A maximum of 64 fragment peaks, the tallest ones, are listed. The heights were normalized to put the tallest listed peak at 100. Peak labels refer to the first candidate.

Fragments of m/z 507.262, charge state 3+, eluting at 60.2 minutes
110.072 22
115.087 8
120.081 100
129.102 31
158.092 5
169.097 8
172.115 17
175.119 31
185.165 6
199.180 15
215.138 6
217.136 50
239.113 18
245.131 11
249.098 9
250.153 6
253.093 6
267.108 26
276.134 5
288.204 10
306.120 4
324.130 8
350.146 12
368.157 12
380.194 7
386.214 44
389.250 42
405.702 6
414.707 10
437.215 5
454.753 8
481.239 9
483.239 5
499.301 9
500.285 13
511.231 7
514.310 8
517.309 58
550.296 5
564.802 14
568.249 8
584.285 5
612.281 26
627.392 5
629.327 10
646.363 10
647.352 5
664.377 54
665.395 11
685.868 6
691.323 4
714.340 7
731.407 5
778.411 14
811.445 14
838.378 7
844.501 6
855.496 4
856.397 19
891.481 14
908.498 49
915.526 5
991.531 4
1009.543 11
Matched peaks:
120.08  Imm-F
517.31  y4
664.38  y5
217.14  a2
908.50  y7
389.25  y3
175.12  y1
612.28  b5
267.11  internal EH
110.07  Imm-H
856.40  b7
239.11  internal HT
811.45  y6
564.80  y9-H2O^2
500.29  y4-NH3
368.16  internal EHT
350.15  internal EHT-H2O
1009.54  y8
245.13  b2
629.33  y10-H2O^2
288.20  y2
646.36  y5-H2O
249.10  internal EH-H2O
499.30  y4-H2O
481.24  internal IEHT
454.75  y7^2
380.19  internal IEH
511.23  b4
250.15  y4-H2O^2
215.14  internal TI
685.87  y11-H2O^2
276.13  internal FQ
647.35  y5-NH3
483.24  a4
584.29  a5
158.09  y1-NH3
691.32  b6-H2O
991.53  y8-H2O
Assignment: MIEHTPFFQTIR
Reliability: almost certain
Also possible: nothing close
PTMs: none; Monoisotopic mass: 1518.7653 Da; Source protein: Twin-arginine translocation pathway signal (Pden_4709, A1BB76); Protein positions: 129-140; Taxon: Paracoccus denitrificans; Residues the ladder does not order: M1-I2, E3-H4

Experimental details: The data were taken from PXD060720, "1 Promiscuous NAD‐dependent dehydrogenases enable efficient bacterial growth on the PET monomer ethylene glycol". The sample comes from Paracoccus denitrificans SD1. Conditions of this sample: material: cells. The protein sample was treated with trypsin for digestion. Acquisition: HCD on Orbitrap Exploris 480.